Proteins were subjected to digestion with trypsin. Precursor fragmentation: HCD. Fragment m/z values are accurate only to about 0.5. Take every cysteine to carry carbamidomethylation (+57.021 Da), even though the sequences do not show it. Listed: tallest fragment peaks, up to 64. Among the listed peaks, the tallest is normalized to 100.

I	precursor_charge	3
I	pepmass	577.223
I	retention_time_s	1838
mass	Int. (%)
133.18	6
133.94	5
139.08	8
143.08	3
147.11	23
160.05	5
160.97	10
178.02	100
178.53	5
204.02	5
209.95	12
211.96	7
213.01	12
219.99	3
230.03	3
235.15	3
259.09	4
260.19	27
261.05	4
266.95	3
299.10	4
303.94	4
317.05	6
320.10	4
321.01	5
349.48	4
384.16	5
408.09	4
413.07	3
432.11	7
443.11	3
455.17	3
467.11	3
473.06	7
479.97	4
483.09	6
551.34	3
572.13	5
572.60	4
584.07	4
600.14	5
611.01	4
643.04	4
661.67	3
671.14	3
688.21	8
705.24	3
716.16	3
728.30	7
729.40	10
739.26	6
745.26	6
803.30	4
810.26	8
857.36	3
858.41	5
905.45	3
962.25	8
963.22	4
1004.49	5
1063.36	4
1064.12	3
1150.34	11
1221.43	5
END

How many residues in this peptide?
The peptide has 15 residues.

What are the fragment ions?
| m/z | ion |
|---|---|
| 147.11 | y1+ |
| 260.19 | y2+ |
| 432.11 | y4+ |
| 739.26 | y6+ |
| 810.26 | y7+ |
| 1004.49 | y9+ |
| 1221.43 | y11+ |
| 661.67 | y12++ |
| 705.24 | y13++ |
| 321.01 | b2+ |
| 160.97 | b2++ |
| 408.09 | b3+ |

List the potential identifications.
CCSTGCGHACFGDIK
Confidence in the match: confident